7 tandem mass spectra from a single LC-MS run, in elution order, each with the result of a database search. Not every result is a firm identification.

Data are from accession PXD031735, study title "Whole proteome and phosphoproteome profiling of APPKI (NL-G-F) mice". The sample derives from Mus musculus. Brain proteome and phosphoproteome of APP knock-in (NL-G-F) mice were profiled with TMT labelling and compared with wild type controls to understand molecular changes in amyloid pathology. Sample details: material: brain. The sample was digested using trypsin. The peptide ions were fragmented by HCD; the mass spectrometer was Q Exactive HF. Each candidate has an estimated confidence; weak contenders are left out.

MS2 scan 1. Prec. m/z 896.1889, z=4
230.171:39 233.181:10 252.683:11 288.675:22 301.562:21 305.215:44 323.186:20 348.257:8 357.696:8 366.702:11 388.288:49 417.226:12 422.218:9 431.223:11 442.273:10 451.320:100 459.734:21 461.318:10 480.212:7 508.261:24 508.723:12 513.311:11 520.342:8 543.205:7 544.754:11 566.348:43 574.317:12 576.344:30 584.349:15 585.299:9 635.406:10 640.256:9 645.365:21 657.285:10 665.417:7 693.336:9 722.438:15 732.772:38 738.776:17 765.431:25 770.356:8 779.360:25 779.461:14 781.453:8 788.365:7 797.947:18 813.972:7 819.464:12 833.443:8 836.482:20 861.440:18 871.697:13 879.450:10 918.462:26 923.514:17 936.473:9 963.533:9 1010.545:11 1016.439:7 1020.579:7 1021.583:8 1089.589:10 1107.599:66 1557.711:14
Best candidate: [+304.2071]-RDS[+79.9663]SEGPPGSEGDGGGQSK[+304.2071]PSSGGGVDK[+304.2071] selected as M+1 (confidence 95%)
Calculated mass: 3579.7260 Da
Bonds covered: 15 of 27
Observed mass: 3580.726 Da (M+1 peak)
Residues the ladder does not order: S3-E5, P7-D13, G14-Q17, S18-K19
Ions assigned: y1 451.32; y9 1107.60; tag ion 305.22; y2 566.35; b2 576.34; b6-H3PO4 918.46; b13-H3PO4²⁺ 779.36; b7-H3PO4²⁺ 508.26; b2²⁺ 288.68; b6-H3PO4²⁺ 459.73; b3-H3PO4 645.37; b3-H3PO4²⁺ 323.19; y6 836.48; b5-H3PO4 861.44; y7 923.51; y4 722.44; b13-H3PO4 1557.71; y5 779.46; b6²⁺ 508.72; y8 1010.55; b4-H3PO4²⁺ 366.70; b5-H3PO4²⁺ 431.22; y9-H2O 1089.59; b1 461.32; b9-H3PO4²⁺ 585.30; y15²⁺ 963.53; b11-H3PO4²⁺ 693.34; SK[+304.2071] internal 520.34; b6 1016.44; b5²⁺ 480.21; y11²⁺ 813.97; PGSEGD internal 543.21; y3 665.42

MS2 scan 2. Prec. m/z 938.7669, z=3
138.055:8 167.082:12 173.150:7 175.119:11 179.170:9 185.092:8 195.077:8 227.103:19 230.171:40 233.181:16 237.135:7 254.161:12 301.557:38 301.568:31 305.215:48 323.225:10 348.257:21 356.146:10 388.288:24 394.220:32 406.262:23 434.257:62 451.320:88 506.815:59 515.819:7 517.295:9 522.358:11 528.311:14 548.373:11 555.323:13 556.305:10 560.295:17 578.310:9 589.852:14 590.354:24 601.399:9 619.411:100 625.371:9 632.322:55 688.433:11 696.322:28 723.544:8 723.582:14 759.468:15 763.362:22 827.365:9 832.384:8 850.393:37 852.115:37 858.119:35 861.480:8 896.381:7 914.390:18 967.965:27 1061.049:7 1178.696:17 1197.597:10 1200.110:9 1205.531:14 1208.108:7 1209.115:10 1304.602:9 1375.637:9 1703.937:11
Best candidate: [+304.2071]-EM[+15.9949]DMSPEEVAPS[+79.9663]PRAS[+79.9663]PAK[+304.2071] selected as M+1 (confidence 70%) / [+304.2071]-EM[+15.9949]DMS[+79.9663]PEEVAPSPRAS[+79.9663]PAK[+304.2071] selected as M+1 (confidence 25%)
Localization is not certain.
Observed mass: 2813.279 Da (M+1 peak)
Ions assigned under the best match: y3 619.41; y1 451.32; b1 434.26; y7-H3PO4²⁺ 506.82; b3-CH4SO 632.32; tag ion 305.22; b5-CH4SO 850.39; b3 696.32; a1 406.26; b4-CH4SO 763.36; b5 914.39; y5-H3PO4 759.47; b8-CH4SO 1205.53; y2 522.36; y4-H3PO4 688.43; PEE internal 356.15; b10-CH4SO 1375.64; b9-CH4SO 1304.60; b2-CH4SO 517.30; y3-H2O 601.40; b4 827.37; b5-H2O 896.38

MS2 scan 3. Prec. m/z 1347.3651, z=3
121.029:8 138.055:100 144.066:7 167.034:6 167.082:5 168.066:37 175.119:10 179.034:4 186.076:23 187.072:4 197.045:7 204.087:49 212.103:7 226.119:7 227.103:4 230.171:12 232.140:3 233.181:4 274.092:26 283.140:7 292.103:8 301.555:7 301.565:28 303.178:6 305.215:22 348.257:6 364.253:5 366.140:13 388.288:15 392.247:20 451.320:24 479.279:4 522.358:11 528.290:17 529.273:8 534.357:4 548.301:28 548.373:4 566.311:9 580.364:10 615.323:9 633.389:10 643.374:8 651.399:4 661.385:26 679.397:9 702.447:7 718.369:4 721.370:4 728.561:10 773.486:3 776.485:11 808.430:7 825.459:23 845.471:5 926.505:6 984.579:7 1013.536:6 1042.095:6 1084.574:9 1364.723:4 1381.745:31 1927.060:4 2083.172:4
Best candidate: [+304.2071]-SSSLPS[+79.9663]ASGDSSNLPNAPATK[+304.2071]PSIASTPLSPQAGR selected as M+1 (confidence 55%) / [+304.2071]-SSSLPSAS[+79.9663]GDSSNLPNAPATK[+304.2071]PSIASTPLSPQAGR selected as M+1 (confidence 20%) / [+304.2071]-SSSLPSASGDS[+79.9663]SNLPNAPATK[+304.2071]PSIASTPLSPQAGR selected as M+1 (confidence 10%)
Localization is not certain.
Observed mass: 4039.073 Da (M+1 peak)
Ions assigned under the best match: y14 1381.75; b3-H2O 548.30; b4-H2O 661.39; y8 825.46; tag ion 305.22; b1 392.25; y5 528.29; y1 175.12; y6 615.32; b4 679.40; y11 1084.57; b3 566.31; PNA internal 283.14; PATK[+304.2071] internal 702.45; y8-NH3 808.43; y9 926.51; y3 303.18; y18²⁺ 1042.10; y10 1013.54; a1 364.25; b6-H3PO4 845.47; a4 651.40; b2 479.28; y18 2083.17; y14-NH3 1364.72; y2 232.14

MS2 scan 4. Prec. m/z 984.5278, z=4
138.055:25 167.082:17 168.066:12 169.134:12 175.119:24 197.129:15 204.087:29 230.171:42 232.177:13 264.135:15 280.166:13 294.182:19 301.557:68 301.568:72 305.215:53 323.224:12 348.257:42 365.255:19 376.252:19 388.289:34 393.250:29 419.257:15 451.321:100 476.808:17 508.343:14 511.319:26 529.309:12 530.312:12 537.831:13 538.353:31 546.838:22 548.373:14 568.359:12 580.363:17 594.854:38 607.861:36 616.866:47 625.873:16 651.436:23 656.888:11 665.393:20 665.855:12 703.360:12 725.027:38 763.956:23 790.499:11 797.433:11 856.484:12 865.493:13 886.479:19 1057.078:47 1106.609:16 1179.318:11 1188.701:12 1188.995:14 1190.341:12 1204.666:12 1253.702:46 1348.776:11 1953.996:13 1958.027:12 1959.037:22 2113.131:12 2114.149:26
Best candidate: [+304.2071]-NK[+304.2071]TS[+79.9663]AAS[+79.9663]PPVVPSAEQPRPIVEEELSK[+304.2071] selected as M+2 (confidence 80%) / [+304.2071]-NK[+304.2071]T[+79.9663]SAAS[+79.9663]PPVVPSAEQPRPIVEEELSK[+304.2071] selected as M+2 (confidence 5%)
Localization is not certain.
Observed mass: 3934.082 Da (M+2 peak)
Ions assigned under the best match: y1 451.32; tag ion 305.22; y16²⁺ 1057.08; y2 538.35; PPVV internal 393.25; y16 isotope 2114.15; b4-H3PO4²⁺ 511.32; y3 651.44; b5-H3PO4²⁺ 546.84; PPV internal 294.18; b3²⁺ 476.81; y17²⁺ 1106.61; b1 419.26; y16 2113.13; y19²⁺ 1204.67; y12-NH3²⁺ 856.48; b7-H3PO4²⁺ 665.86

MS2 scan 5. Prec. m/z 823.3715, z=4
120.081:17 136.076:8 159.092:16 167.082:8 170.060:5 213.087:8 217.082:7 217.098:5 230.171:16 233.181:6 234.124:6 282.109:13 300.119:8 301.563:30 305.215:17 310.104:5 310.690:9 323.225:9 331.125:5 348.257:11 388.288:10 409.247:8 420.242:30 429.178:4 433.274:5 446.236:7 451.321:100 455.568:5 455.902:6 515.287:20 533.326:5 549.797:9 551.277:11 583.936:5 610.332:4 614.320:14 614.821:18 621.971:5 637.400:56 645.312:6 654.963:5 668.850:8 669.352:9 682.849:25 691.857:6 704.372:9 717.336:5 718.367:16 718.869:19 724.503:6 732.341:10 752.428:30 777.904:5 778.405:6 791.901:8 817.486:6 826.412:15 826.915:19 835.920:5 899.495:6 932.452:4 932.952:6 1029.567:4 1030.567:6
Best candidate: [+304.2071]-DLQRPDS[+79.9663]EHAFS[+79.9663]PDSENFDWK[+304.2071] selected as M+2 (confidence 80%) / [+304.2071]-DLQRPDS[+79.9663]EHAFSPDS[+79.9663]ENFDWK[+304.2071] selected as M+2 (confidence 15%)
Localization is not certain.
Observed mass: 3289.457 Da (M+2 peak)
Ions assigned under the best match: y1 451.32; y2 637.40; b1 420.24; y3 752.43; b9-H3PO4²⁺ 682.85; b6²⁺ 515.29; b10-H3PO4²⁺ isotope 718.87; b8-H3PO4²⁺ isotope 614.82; immonium F 120.08; tag ion 305.22; immonium W 159.09; b10-H3PO4²⁺ 718.37; b8-H3PO4²⁺ 614.32; PDS-H2O internal 282.11; y2-NH3²⁺ 310.69; b7-H3PO4²⁺ 549.80; b4²⁺ 409.25; PD internal 213.09; b11-H3PO4²⁺ 791.90; PDS internal 300.12; SE internal 217.08; y4 899.50; b4 817.49; b6 isotope 1030.57; b2 533.33; SEN internal 331.13; b6 1029.57

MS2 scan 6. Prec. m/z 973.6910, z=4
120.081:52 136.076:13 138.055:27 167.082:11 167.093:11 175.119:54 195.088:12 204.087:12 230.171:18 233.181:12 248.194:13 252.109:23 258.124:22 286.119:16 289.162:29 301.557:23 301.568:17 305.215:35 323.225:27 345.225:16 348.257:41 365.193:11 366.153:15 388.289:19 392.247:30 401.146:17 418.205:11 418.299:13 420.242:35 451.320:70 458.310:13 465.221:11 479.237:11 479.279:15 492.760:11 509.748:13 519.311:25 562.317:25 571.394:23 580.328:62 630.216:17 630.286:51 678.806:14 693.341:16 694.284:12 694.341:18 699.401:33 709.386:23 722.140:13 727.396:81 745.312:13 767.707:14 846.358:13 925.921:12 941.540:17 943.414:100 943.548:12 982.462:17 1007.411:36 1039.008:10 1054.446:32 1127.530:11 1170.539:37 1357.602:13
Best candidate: [+304.2071]-SSTFSS[+79.9663]FDNDIENHLIGGHNVVQPTDM[+15.9949]EENR selected as M+2 (confidence 50%) / [+304.2071]-SSTFS[+79.9663]SFDNDIENHLIGGHNVVQPTDM[+15.9949]EENR selected as M+2 (confidence 40%)
Localization is not certain.
Observed mass: 3890.735 Da (M+2 peak)
Ions assigned under the best match: y8-CH4SO 943.41; b4 727.40; b3 580.33; y1 175.12; immonium F 120.08; y5-CH4SO 630.29; y10-CH4SO 1170.54; y8 1007.41; tag ion 305.22; a4 699.40; b1 392.25; y2 289.16; b3-H2O 562.32; GGH internal 252.11; b4-H2O 709.39; GGHN internal 366.15; b2 479.28; y7-CH4SO 846.36; y6-CH4SO 745.31; y5 694.28; y3 418.21; NHL internal 365.19

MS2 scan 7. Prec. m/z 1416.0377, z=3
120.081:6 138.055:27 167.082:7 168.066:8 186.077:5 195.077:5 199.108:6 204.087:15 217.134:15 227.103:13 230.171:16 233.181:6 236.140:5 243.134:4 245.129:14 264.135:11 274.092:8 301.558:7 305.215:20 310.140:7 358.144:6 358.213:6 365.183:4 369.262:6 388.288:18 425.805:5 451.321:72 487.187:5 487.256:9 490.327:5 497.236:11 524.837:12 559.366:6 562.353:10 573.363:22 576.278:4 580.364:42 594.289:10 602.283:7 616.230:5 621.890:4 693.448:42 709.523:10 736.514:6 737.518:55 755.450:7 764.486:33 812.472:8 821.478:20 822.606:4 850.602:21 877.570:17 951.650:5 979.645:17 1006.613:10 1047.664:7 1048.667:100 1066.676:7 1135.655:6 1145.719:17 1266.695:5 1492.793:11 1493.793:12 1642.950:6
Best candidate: [+304.2071]-K[+304.2071]LES[+79.9663]PPPSTNPFLEDETT[+79.9663]PEMEELALEK[+304.2071] selected as M+2 (confidence 70%) / [+304.2071]-K[+304.2071]LES[+79.9663]PPPSTNPFLEDET[+79.9663]TPEMEELALEK[+304.2071] selected as M+2 (confidence 25%)
Localization is not certain.
Observed mass: 4245.091 Da (M+2 peak)
Ions assigned under the best match: b4-H3PO4 1048.67; y1 451.32; b1 737.52; y2 580.36; y3 693.45; y4 764.49; b5-H3PO4²⁺ 573.36; b2 850.60; b10-H3PO4²⁺ 821.48; tag ion 305.22; b5-H3PO4 1145.72; b3 979.65; y5 877.57; PF-CO internal 217.13; PF internal 245.13; PE internal 227.10; y10 isotope 1493.79; b4-H3PO4²⁺ 524.84; PPSTN internal 497.24; y10 1492.79; a1 709.52; y6 1006.61; y2-H2O 562.35; PPPSTN internal 594.29; PFLE internal 487.26; PFLED internal 602.28; y7 1135.66; PE-CO internal 199.11; PEM internal 358.14; b1²⁺ 369.26; PFL internal 358.21; immonium F 120.08; b3²⁺ 490.33; a3 951.65; PEME internal 487.19; b2²⁺ 425.81; PEMEE internal 616.23; y8 1266.70; a2 822.61; LE internal 243.13; b6-H3PO4²⁺ 621.89